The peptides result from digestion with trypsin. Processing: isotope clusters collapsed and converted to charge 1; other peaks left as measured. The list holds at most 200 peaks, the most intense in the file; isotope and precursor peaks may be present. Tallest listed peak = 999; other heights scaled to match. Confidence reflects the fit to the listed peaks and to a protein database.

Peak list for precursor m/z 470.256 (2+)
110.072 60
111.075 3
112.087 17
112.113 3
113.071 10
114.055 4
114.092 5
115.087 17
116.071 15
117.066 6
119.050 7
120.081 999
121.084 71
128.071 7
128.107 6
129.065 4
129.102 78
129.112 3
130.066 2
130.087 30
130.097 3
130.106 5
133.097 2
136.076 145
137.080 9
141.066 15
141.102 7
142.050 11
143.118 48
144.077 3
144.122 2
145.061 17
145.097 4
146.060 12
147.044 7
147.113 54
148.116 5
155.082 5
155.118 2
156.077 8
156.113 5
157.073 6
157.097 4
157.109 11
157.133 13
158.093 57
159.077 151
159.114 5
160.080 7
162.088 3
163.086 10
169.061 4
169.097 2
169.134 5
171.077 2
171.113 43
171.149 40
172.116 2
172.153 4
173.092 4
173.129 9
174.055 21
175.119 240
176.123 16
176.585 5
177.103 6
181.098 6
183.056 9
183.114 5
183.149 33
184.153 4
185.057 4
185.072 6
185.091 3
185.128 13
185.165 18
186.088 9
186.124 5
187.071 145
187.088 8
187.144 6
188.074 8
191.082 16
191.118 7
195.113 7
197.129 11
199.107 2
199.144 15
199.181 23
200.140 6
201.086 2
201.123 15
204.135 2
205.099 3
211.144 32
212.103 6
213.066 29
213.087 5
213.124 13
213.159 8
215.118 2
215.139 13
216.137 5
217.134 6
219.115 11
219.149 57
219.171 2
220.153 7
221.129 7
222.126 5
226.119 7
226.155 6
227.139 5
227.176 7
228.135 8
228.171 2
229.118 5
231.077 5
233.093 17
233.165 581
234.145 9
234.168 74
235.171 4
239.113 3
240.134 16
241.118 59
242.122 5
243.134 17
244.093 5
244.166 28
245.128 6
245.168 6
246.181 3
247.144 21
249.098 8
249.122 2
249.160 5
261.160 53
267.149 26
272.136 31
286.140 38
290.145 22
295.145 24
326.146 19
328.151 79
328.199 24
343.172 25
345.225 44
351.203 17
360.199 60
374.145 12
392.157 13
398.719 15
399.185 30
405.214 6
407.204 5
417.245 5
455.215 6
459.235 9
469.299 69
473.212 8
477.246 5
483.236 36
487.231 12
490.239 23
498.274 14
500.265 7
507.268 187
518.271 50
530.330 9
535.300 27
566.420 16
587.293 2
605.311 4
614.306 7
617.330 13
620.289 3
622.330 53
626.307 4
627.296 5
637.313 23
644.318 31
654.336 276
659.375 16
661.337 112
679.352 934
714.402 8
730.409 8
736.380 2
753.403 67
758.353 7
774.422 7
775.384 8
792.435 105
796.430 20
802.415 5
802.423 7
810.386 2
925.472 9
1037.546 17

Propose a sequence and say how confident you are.
FIGSW[Trp->Kynurenin]GLR
ID confidence: 90%
Close rivals: none in contention

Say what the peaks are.
imm(F) 120.08, y6 679.35, a2 233.17, y1 175.12, y6-H2O 661.34, y7 792.44, a2 isotope 234.17, imm(F) isotope 121.08, y1-NH3 158.09, b2 261.16, y5 622.33, y4-NH3 518.27, int(IG-CO) 143.12, y3 345.23, int(IG) 171.11, y4 535.30, y3-NH3 328.20, imm(R-NH3) 112.09, int(GS) 145.06, y1 isotope 176.12, int(GSW[Trp->Kynurenin]G) 392.16, y1-H2O 157.11, y7-H2O 774.42, int(GS-CO) 117.07, b4 405.21, a2 2nd isotope 235.17, imm(R) 129.11, int(IG-CO) isotope 144.12, int(IG) isotope 172.12